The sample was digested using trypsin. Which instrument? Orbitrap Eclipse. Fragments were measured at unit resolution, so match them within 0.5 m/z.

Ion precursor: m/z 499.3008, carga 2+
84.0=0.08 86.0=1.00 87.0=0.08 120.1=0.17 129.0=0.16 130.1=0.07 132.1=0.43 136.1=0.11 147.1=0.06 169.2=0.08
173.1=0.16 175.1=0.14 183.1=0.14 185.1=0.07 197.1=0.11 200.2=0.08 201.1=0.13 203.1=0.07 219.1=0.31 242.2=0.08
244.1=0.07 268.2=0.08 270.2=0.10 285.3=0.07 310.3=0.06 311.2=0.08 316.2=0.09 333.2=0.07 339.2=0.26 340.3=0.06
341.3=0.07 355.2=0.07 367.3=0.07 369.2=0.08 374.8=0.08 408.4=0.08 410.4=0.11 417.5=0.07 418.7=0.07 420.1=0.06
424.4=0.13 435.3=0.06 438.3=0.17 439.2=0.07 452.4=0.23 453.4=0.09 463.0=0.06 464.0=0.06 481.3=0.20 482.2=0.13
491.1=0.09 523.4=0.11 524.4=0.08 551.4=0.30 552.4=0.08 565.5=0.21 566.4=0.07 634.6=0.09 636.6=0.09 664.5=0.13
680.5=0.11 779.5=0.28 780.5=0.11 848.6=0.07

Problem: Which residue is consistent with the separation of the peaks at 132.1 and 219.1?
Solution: A gap of 87.0 fits serine (S), residue mass 87.0.

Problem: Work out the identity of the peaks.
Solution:
Imm-L/I	86.0
y1	132.1
a2	169.2
b2	197.1
y2	219.1
b3	310.3
y3-H2O	316.2
a4	339.2
b4	367.3
a5	410.4
b5	438.3
a6	523.4
b6	551.4
b6 isotope	552.4
b7	664.5
b8	779.5
b8 isotope	780.5
b9-H2O	848.6

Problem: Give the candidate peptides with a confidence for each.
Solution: VPLGALLDSI
Confidence: very high

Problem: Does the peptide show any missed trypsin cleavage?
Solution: None.

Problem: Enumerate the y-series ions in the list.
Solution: y1 and y2.

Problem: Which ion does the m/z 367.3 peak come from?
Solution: m/z 367.3 is b4: the first 4 residues (VPLG), charge 1+.